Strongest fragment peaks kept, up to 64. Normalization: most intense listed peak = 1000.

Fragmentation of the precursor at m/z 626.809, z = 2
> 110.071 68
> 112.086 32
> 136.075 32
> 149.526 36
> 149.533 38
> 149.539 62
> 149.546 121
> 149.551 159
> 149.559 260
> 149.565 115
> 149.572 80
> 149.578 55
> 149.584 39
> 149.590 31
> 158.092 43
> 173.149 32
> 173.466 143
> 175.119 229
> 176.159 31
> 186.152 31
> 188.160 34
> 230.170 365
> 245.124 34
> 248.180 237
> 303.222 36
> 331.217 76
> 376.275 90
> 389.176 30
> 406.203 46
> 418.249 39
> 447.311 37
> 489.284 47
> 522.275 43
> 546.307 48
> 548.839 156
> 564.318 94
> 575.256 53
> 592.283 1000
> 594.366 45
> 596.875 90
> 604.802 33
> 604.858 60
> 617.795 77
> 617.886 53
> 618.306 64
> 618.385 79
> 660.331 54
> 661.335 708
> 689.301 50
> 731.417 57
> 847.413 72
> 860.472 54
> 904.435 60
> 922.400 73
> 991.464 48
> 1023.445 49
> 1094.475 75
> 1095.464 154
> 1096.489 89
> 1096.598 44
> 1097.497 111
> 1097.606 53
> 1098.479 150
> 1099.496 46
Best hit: [+229.1629]-TSAGN[+0.9840]WGSSR [0.99]
Chemical formula: C49[13C]4H82N15[15N]O19
Theoretical neutral mass: 1251.6047 Da
Backbone bonds with an ion: 9 of 9
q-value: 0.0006
Observed mass: 1251.603 Da
Stretches of unproven order: none
Annotation:
175.119  y1
406.203  y4
592.283  y5
922.400  y9
331.217  b1
418.249  b2
489.284  b3
546.307  b4
661.335  b5
847.413  b6
904.435  b7
991.464  b8
158.092  y1-NH3
245.124  y2-NH3
389.176  y4-NH3
575.256  y5-NH3
689.301  y6-H2O
303.222  a1
112.086  immonium R-NH3
230.170  intact tag

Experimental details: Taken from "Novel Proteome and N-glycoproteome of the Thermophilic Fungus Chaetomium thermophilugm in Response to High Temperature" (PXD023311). Sample origin: Thermochaetoides thermophila. Recorded for this sample: strain: CGMCC 3.17990; material: mycelium; medium: CCM medium; time: 3 days growth; temperature: 30, 50 and 55 °C mixed in one TMT set; fraction: 16. Enzymatic digestion was performed using trypsin. How were the spectra acquired? On Q Exactive Plus, using HCD.